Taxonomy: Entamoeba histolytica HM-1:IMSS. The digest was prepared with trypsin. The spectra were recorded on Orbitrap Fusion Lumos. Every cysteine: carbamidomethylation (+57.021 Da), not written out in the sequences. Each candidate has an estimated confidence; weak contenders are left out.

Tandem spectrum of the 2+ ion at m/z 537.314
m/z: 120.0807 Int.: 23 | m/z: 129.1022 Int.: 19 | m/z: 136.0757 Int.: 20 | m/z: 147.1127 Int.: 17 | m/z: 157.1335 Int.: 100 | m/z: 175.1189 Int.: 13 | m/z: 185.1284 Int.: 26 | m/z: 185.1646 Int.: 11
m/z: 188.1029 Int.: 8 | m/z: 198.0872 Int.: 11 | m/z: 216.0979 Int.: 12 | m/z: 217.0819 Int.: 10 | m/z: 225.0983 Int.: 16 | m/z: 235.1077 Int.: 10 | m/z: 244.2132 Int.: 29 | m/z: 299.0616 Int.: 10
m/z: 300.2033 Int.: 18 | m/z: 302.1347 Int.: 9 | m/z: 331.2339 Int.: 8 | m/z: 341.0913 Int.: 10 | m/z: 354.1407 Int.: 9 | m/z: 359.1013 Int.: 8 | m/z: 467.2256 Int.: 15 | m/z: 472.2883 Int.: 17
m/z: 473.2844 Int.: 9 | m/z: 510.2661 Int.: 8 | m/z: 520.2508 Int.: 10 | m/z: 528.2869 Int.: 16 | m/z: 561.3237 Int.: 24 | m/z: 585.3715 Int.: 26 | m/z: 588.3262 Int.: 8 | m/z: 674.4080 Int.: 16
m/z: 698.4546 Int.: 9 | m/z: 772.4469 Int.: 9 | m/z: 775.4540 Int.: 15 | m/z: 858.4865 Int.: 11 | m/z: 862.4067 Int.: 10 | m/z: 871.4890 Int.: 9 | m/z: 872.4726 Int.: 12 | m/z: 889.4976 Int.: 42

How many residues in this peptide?
The peptide is 10 residues long.

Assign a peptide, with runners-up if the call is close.
AINTITEAIK 99%

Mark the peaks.
y1 (147.1127) | y3 (331.2339) | y5 (561.3237) | y6 (674.4080) | y7 (775.4540) | y8 (889.4976) | b2 (185.1284) | y1-H2O (129.1022) | y8-H2O (871.4890) | y8-NH3 (872.4726) | a2 (157.1335) | internal TEA (302.1347)
Probable co-eluting peptide: QSCIISPLR (2+, m/z 537.29): y1 (175.1189) | b2 (216.0979) | y4 (472.2883) | y5 (585.3715) | y6 (698.4546) | y7 (858.4865)